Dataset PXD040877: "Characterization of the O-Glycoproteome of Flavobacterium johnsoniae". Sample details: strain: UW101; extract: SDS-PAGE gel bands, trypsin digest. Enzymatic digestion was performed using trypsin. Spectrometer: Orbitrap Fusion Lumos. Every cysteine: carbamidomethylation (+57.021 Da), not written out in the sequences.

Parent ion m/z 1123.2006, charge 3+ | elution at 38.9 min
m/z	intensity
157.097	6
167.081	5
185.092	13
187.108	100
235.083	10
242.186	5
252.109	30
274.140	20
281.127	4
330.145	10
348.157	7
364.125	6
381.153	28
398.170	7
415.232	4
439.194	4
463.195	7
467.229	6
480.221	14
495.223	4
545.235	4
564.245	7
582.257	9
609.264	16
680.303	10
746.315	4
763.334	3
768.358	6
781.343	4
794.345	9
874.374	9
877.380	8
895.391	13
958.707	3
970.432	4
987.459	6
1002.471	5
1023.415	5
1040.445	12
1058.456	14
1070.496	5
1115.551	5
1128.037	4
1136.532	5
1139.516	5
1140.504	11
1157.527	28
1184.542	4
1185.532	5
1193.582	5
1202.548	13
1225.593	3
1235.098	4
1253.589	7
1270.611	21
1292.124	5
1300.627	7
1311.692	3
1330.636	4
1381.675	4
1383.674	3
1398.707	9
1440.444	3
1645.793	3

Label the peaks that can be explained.
187.108 y2 +PA, 274.140 y3 +S, 768.358 y7, 252.109 b2 +NH, 381.153 b3 +E, 480.221 b4 +V, 609.264 b5 +E, 680.303 b6 +A, 794.345 b7 +N, 895.391 b8 +T, 1058.456 b9 +Y, 1157.527 b10 +V, 1270.611 b11 +L, 1398.707 b12 +K, 1136.532 b21^2+, 1300.627 b24^2+ +ITN, 235.083 b2-NH3, 364.125 b3-NH3, 463.195 b4-NH3, 877.380 b8-H2O, 439.194 b8-H2O^2+, 1040.445 b9-H2O, 1139.516 b10-H2O, 1140.504 b10-NH3, 1253.589 b11-NH3, 1381.675 b12-NH3, 1235.098 b23-NH3^2+, 1383.674 b26-H2O^2+, 157.097 PS-CO internal, 167.081 PS-H2O internal, 185.092 PS internal, 242.186 LK internal, 330.145 PSY-H2O internal, 348.157 PSY internal, 398.170 SYF internal, 495.223 HEVE internal, 545.235 PGDQF internal, 582.257 PSYFS internal

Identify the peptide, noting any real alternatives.
NHEVEANTYVLKPGDQFGGSQITNPSYFSPA [99%]

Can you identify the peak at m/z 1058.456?
m/z 1058.456 corresponds to b9, i.e. the first 9 residues (NHEVEANTY), charge 1+.